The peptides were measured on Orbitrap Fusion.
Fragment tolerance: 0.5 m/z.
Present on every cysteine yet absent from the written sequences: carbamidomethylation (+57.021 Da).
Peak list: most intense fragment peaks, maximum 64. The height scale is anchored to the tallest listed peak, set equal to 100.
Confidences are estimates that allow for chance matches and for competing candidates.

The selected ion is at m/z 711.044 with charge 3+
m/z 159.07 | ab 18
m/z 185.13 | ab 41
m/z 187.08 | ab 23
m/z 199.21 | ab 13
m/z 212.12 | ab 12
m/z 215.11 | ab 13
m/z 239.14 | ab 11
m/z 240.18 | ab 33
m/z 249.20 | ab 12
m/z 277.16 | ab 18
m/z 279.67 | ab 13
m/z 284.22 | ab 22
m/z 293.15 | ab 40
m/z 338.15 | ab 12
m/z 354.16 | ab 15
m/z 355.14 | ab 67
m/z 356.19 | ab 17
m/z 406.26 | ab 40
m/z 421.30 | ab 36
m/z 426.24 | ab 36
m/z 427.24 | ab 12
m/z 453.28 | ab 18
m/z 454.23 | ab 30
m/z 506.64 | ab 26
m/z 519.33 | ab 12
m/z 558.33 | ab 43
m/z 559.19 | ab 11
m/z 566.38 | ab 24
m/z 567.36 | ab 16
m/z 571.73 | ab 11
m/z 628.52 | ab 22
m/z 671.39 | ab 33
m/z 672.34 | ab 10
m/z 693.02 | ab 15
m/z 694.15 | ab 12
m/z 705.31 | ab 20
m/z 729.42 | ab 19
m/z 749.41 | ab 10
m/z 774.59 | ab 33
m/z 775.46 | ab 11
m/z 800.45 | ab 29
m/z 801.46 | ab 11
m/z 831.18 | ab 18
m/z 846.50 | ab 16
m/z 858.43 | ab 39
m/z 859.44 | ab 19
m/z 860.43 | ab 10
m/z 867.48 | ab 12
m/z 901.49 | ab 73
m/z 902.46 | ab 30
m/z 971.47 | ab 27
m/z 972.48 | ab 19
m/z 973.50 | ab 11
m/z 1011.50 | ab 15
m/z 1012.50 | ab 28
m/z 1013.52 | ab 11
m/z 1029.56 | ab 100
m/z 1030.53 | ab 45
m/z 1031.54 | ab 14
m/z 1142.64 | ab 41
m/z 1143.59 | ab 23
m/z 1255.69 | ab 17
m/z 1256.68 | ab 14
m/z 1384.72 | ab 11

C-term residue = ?
Arginine [R].

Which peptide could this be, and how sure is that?
QQDVIYELIQTELHHVR[Label:13C(6)15N(4)] (secure, 99%)

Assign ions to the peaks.
185.13 = y1, 284.22 = y2, 421.30 = y3, 558.33 = y4, 279.67 = y4(2+), 671.39 = y5, 800.45 = y6, 901.49 = y7, 1029.56 = y8, 1142.64 = y9, 571.73 = y9(2+), 1255.69 = y10, 628.52 = y10(2+), 1384.72 = y11, 693.02 = y11(2+), 774.59 = y12(2+), 831.18 = y13(2+), 1011.50 = y8-H2O, 1012.50 = y8-NH3, 239.14 = b2-H2O, 354.16 = b3-H2O, 355.14 = b3-NH3, 453.28 = b4-H2O, 454.23 = b4-NH3, 566.38 = b5-H2O, 729.42 = b6-H2O, 858.43 = b7-H2O, 971.47 = b8-H2O, 705.31 = p-H2O(3+), 356.19 = b3-NH3 isotope, 559.19 = y4 isotope, 672.34 = y5 isotope, 801.46 = y6 isotope, 902.46 = y7 isotope, 972.48 = b8-H2O isotope, 1013.52 = y8-NH3 isotope, 1030.53 = y8 isotope, 1143.59 = y9 isotope, 1256.68 = y10 isotope

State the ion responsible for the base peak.
mz=1029.56; ion=y8; description=the last 8 residues (QTELHHVR), charge 1+

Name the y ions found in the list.
y1, y2, y3, y4, y5, y6, y7, y8, y9, y10, y11, y12 and y13.